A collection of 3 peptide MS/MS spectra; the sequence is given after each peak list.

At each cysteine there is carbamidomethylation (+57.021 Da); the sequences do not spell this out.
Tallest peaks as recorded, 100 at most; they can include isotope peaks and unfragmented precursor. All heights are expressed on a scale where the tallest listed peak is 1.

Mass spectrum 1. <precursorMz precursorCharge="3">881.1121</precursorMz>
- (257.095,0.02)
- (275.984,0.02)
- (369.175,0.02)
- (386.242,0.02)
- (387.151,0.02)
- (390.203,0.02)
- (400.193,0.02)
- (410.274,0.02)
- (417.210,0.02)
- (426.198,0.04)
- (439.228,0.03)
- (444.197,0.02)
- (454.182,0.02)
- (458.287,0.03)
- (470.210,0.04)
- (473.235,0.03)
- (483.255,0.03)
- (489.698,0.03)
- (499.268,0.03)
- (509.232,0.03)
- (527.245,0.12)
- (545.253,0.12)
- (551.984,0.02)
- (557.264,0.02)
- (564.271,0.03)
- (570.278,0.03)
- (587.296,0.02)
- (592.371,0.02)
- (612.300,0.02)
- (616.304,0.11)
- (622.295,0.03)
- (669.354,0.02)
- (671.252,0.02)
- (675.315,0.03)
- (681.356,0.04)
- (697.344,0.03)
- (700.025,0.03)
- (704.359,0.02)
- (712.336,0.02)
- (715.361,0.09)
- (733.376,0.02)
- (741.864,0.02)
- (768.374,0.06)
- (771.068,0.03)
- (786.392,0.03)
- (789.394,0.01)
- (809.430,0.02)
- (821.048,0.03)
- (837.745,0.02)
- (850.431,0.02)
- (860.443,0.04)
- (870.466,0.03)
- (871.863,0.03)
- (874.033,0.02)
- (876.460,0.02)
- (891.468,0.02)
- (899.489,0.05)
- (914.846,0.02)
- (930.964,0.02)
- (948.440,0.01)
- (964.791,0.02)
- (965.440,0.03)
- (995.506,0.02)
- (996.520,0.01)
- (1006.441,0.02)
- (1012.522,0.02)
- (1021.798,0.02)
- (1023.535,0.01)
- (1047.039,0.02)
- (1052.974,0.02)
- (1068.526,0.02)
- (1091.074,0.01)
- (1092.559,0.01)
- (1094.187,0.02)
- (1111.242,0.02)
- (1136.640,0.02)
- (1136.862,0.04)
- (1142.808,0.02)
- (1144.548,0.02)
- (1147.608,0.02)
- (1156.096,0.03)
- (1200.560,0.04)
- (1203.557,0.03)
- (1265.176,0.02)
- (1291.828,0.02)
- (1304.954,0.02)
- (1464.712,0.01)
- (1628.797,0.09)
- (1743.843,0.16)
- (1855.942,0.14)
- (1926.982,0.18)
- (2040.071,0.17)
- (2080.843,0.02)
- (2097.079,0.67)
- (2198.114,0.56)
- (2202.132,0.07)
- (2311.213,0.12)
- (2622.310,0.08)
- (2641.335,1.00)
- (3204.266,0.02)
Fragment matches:
y_4	390.20
b_5-H2O	426.20
b_6-H2O	527.25
b_6	545.25
y_6	616.30
b_8-H2O	697.34
b_8	715.36
b_9-H2O	768.37
b_9	786.39
y_8	891.47
b_10	899.49
b_11-H2O	995.51
y_20-NH3++	1091.07
y_10	1092.56
y_21-NH3++	1147.61
y_21++	1156.10
y_11-H2O	1203.56
y_13-NH3	1464.71
y_14	1628.80
y_16	1855.94
y_17	1926.98
y_18	2040.07
y_19	2097.08
y_20	2198.11
y_21	2311.21
precursor	2641.34
Candidate: GGN(deam)TLTGLALNFIFENSFKPEAGSR
Conf.: highly likely
Next best: none close

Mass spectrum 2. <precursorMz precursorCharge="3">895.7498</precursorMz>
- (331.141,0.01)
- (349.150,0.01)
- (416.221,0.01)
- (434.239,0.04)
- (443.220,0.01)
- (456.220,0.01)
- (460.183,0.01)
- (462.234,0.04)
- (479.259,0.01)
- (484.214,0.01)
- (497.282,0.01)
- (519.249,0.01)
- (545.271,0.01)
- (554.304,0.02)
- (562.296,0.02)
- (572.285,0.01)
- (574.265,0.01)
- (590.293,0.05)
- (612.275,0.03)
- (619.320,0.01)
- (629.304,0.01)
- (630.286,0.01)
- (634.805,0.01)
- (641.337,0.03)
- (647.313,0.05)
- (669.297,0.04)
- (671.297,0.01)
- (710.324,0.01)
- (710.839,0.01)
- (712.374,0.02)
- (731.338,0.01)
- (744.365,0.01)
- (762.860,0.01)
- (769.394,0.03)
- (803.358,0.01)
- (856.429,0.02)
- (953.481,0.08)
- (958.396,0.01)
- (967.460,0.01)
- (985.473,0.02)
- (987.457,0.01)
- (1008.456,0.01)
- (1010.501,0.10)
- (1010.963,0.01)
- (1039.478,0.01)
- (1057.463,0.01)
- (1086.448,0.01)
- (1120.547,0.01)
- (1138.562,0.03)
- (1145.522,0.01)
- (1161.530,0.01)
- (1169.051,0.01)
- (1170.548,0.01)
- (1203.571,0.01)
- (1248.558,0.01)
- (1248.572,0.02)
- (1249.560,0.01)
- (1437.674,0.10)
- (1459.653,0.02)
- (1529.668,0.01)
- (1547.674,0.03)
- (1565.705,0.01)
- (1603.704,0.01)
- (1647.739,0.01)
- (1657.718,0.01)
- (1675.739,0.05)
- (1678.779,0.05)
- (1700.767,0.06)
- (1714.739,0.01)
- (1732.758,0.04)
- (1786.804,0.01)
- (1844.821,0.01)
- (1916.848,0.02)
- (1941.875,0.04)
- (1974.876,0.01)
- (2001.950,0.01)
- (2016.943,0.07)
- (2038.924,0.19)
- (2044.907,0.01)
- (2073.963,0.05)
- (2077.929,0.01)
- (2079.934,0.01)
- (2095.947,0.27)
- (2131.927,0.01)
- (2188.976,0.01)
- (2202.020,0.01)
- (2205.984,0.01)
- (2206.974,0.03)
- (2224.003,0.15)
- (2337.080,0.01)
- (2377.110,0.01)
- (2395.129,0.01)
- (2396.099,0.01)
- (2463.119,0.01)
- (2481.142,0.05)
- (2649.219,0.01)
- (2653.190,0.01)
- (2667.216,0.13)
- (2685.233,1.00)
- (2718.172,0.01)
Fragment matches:
b_4-H2O	331.14
b_4	349.15
b_5	462.23
y_5	497.28
y_6	554.30
b_6-H2O	572.29
b_6	590.29
a_7	619.32
b_7-H2O	629.30
b_7-NH3	630.29
y_7	641.34
b_7	647.31
y_8	712.37
b_8	744.37
y_9	769.39
y_10	856.43
y_11	953.48
b_11-H2O	967.46
b_11	985.47
y_12	1010.50
y_23-H2O++	1010.96
y_24-H2O++	1039.48
y_13-H2O	1120.55
y_13	1138.56
y_26++	1169.05
y_16	1459.65
b_17-H2O	1529.67
b_17	1547.67
y_18	1603.70
a_18	1647.74
b_18-H2O	1657.72
b_18	1675.74
y_19	1700.77
b_19-H2O	1714.74
b_19	1732.76
y_21	1844.82
b_21	1916.85
y_22	1941.88
y_23	2038.92
b_23	2044.91
y_24-H2O	2077.93
y_24	2095.95
b_24	2131.93
b_25	2188.98
y_25-H2O	2205.98
y_25-NH3	2206.97
y_25	2224.00
y_26	2337.08
y_27-NH3	2377.11
y_28-H2O	2463.12
y_28	2481.14
precursor	2685.23
Candidate: GFSGLQGPPGSPGSPGEQGPSGASGPAGPR with a potassium ion in place of a proton (+37.956 Da) (unlocalised)
Conf.: highly likely
Next best: none close

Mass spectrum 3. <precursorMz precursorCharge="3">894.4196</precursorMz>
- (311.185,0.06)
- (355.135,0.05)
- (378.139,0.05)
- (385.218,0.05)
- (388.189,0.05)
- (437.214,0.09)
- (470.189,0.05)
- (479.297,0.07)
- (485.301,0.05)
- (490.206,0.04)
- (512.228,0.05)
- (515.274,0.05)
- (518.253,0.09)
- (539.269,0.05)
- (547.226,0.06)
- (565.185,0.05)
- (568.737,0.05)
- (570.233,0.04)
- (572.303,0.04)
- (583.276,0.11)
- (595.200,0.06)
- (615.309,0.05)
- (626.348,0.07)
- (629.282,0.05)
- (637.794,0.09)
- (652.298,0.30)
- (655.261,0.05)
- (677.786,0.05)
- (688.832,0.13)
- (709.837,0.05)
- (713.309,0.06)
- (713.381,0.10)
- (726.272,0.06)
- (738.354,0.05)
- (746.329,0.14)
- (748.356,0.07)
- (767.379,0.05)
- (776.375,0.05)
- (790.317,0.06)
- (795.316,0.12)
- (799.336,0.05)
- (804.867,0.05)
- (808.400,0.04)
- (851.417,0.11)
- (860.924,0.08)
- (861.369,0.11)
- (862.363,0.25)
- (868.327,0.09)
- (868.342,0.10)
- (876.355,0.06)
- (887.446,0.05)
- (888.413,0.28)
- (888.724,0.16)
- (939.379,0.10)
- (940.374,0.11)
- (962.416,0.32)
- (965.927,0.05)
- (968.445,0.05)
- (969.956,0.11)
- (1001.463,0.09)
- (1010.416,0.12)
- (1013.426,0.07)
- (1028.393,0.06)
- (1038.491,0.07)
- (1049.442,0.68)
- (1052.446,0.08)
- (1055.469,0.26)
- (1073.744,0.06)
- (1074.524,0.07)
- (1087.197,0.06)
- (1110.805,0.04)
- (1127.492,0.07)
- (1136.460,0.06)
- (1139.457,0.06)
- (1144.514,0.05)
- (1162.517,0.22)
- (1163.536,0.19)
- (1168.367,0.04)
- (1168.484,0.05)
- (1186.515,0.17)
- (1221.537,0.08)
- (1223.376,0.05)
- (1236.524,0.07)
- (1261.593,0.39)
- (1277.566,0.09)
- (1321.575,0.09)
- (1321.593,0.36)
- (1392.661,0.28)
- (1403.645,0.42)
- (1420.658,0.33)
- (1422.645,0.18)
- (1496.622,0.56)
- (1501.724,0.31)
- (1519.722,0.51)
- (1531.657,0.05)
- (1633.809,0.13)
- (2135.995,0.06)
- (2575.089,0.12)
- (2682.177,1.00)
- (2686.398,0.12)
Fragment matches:
b_5-H2O	479.30
y_4	512.23
y_5	583.28
b_6	626.35
b_13-H2O++	652.30
b_7	713.38
y_6	746.33
y_14++	804.87
b_16-NH3++	808.40
b_17-H2O++	851.42
y_7	861.37
b_9	887.45
precursor-H2O+++	888.41
y_8	962.42
b_19++	968.45
y_9	1049.44
y_10-H2O	1144.51
y_10	1162.52
y_11	1261.59
b_13	1321.59
a_14	1392.66
b_14-NH3	1403.65
b_14	1420.66
b_15-H2O	1501.72
b_15	1519.72
Candidate: GKPTLESSSDAM(ox)TVVLSTDYAN(deam)SYK
Conf.: highly likely
Next best: none close

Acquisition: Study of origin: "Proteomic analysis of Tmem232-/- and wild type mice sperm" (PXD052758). The biological source of the sample is Mus musculus. Conditions of this sample: material: sperm from caudal epididymis; time: 8 weeks old; multiplexed genotypes: Tmem232 knockout and wild type. The digest was prepared with trypsin. The peptides were measured on timsTOF Pro. Where isotope peaks gave a fragment's charge, it was converted to its singly charged m/z.